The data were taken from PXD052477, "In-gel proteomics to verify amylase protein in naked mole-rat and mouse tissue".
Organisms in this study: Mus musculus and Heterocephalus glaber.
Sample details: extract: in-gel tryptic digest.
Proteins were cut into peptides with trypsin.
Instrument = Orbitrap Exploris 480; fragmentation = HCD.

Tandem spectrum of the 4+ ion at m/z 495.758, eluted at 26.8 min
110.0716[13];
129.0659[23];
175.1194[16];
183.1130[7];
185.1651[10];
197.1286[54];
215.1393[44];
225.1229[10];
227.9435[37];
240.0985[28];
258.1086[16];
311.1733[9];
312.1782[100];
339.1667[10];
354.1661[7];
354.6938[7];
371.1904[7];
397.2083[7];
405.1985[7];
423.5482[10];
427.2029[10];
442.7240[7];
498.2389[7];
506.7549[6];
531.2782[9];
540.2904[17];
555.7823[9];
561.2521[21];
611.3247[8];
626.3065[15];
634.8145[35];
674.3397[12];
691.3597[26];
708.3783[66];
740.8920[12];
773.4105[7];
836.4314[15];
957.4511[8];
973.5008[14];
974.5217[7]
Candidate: EIEQVIGTHHQPALDHR (0.99)
PTMs: none | Chemical formula: C85H134N28O27 | Explained intensity: 67% | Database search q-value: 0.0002 | Taxon: Heterocephalus glaber
Ion assignments:
- y2, 312.18
- y6, 708.38
- a2, 215.14
- y11²⁺, 634.81
- internal-EQ-H2O, 240.10
- y12²⁺, 691.36
- y4, 540.29
- internal-EQ, 258.11
- y1, 175.12
- y7, 836.43
- y11-NH3²⁺, 626.31
- y8, 973.50
- immonium H, 110.07
- y13²⁺, 740.89
- y11³⁺, 423.55
- y3, 427.20
- b2-H2O, 225.12
- y9²⁺, 555.78
- y5, 611.32
- y6²⁺, 354.69
- internal-IEQ, 371.19
- internal-PALD, 397.21
- b3-H2O, 354.17